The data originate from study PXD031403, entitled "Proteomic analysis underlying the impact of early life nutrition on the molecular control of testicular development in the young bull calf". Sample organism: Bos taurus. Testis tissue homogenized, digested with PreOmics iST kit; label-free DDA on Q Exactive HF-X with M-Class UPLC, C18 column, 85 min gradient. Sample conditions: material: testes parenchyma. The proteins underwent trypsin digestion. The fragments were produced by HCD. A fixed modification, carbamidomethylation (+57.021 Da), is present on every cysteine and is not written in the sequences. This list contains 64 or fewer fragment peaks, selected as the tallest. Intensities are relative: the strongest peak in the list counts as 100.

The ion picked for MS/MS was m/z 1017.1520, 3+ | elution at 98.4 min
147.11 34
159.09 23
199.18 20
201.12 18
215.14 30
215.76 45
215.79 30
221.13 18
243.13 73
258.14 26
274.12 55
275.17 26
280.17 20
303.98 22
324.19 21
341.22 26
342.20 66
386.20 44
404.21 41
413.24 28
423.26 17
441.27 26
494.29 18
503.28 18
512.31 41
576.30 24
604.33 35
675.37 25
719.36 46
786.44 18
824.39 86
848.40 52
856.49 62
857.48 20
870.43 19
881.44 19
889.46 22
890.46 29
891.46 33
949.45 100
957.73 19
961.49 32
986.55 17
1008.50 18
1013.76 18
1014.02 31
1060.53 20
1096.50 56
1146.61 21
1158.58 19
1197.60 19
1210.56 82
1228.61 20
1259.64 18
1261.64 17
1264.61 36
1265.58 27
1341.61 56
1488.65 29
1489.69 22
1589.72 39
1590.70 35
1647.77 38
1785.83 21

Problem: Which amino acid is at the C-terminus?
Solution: Lysine (K).

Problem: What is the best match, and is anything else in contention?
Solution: ELVVAYGTTENSPVTFMNFTEDTVEQK
Posterior probability: 99%

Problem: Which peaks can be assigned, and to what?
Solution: 147.11 y1, 275.17 y2, 404.21 y3, 503.28 y4, 604.33 y5, 719.36 y6, 848.40 y7, 949.45 y8, 1096.50 y9, 1210.56 y10, 1341.61 y11, 1488.65 y12, 1589.72 y13, 1785.83 y15, 243.13 b2, 342.20 b3, 441.27 b4, 512.31 b5, 675.37 b6, 1264.61 b12, 258.14 y2-17, 386.20 y3-18, 324.19 b3-18, 423.26 b4-18, 494.29 b5-18, 215.14 a2, 201.12 internal-VT